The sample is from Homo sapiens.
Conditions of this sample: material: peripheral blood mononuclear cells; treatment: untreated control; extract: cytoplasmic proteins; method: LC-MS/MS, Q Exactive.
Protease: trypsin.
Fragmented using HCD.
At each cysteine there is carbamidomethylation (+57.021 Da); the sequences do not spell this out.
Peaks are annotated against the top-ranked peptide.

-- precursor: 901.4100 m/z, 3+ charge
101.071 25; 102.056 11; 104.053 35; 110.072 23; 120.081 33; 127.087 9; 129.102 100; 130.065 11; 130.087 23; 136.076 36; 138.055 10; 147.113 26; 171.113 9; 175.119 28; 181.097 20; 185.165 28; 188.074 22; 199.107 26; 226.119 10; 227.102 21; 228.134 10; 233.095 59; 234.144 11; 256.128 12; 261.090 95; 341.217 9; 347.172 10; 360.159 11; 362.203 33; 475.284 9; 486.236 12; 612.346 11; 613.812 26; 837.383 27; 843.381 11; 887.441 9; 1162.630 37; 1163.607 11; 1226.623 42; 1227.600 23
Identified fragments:
147.113 y1
234.144 y2
362.203 y4
475.284 y5
612.346 y6
887.441 y8
1226.623 y11
613.812 y11^2
843.381 y15^2
261.090 b2
360.159 b3
129.102 y1-18
130.087 y1-17
233.095 a2
171.113 LG internal
181.097 PT-18 internal
199.107 PT internal
227.102 PE internal
256.128 GPT internal
486.236 PTMVG internal
101.071 imm Q
102.056 imm E
104.053 imm M
110.072 imm H
Best match: MEVGPTMVGDEQSDPELM[+15.9949]QHLGASK
Chance of being right: 90%
Close rivals: none in contention
Modifications: oxidation on M18 | Formula: C111H180N30O42S3 | Monoisotopic mass: 2701.2034 Da | Matched intensity: 68% | Protein: GTP cyclohydrolase 1 feedback regulatory protein (GCHFR, P30047) | Location: 12-36